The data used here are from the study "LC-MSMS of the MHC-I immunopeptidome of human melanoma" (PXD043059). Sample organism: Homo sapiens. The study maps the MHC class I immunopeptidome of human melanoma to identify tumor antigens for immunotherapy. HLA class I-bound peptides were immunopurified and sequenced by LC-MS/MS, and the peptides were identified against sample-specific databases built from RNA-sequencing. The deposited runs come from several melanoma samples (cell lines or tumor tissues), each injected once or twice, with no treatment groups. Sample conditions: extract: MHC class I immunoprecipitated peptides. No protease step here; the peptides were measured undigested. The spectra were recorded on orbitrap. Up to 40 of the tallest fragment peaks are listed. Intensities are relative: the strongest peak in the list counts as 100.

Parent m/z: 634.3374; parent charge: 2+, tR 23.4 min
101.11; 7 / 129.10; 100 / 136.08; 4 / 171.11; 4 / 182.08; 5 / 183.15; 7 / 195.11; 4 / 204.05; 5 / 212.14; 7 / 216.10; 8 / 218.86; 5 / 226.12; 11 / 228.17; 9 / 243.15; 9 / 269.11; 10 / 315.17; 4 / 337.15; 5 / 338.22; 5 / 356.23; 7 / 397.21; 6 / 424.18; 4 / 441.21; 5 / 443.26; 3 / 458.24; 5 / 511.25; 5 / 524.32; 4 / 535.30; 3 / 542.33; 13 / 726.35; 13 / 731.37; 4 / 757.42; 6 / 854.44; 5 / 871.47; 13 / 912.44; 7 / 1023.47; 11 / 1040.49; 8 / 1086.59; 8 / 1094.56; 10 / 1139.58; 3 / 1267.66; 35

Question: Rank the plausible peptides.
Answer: KVQSVSQNKSY
Confidence: 99%

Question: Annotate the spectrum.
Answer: 182.08: y1 +Y; 269.11: y2 +S; 397.21: y3 +K; 511.25: y4 +N; 726.35: y6 +SQ; 912.44: y8 +SV; 1040.49: y9 +Q; 1139.58: y10 +V; 228.17: b2 +KV; 356.23: b3 +Q; 443.26: b4 +S; 542.33: b5 +V; 757.42: b7 +SQ; 871.47: b8 +N; 1086.59: b10 +KS; 1023.47: y9-NH3; 338.22: b3-H2O; 524.32: b5-H2O; 854.44: b8-NH3; 535.30: b10-NH3^2; 101.11: a1; 1267.66: p; 216.10: internal QS; 243.15: internal NK; 315.17: internal VQS; 458.24: internal SQNK; 136.08: imm(Y)

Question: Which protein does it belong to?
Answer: U3 small nucleolar RNA-associated protein NOL7 (NOL7, Q9UMY1), residues 162 to 172.